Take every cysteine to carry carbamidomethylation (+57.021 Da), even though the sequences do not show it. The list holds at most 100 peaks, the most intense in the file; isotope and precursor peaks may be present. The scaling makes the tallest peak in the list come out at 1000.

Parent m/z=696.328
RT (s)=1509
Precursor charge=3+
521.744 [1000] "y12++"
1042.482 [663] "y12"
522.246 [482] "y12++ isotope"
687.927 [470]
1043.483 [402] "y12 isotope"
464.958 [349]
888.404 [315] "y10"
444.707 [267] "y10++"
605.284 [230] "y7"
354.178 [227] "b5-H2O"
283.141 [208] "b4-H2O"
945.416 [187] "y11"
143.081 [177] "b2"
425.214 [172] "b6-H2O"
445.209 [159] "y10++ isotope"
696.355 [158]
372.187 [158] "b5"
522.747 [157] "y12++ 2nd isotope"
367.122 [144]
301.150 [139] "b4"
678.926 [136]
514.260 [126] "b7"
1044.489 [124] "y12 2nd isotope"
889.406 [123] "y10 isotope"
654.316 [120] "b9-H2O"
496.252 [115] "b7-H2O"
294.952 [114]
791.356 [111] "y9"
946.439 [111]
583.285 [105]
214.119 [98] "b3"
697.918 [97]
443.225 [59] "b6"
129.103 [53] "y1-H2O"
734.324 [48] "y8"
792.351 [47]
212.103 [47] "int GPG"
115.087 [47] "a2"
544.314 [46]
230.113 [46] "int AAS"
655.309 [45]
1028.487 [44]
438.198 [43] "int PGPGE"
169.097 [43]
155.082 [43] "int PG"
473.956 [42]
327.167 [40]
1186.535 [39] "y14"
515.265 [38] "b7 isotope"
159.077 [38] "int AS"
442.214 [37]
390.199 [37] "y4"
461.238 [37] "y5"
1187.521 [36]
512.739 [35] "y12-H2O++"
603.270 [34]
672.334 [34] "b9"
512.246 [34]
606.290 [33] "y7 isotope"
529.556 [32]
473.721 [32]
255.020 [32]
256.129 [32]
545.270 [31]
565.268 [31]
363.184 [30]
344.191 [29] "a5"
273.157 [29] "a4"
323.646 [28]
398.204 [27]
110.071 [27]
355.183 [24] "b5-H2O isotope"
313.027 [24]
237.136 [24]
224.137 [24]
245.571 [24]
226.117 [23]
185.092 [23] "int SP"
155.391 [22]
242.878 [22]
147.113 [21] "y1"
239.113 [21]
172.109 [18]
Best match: AAASAAAASAASGSPGPGEGSAGGEK
Assignment confidence: 0.99
PTMs: none
Calculated mass: 2085.9563 Da
Explained intensity: 71%
From protein: Transcription intermediary factor 1-beta (TRIM28, Q13263)
Organism: Homo sapiens
Neutral mass: 2085.962 Da
Residues whose order the peaks leave open: A8-S9, A10-S12, G13-S14, G20-S21, G23-E25

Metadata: The specimen is from Homo sapiens. MS2 fragmentation method: HCD.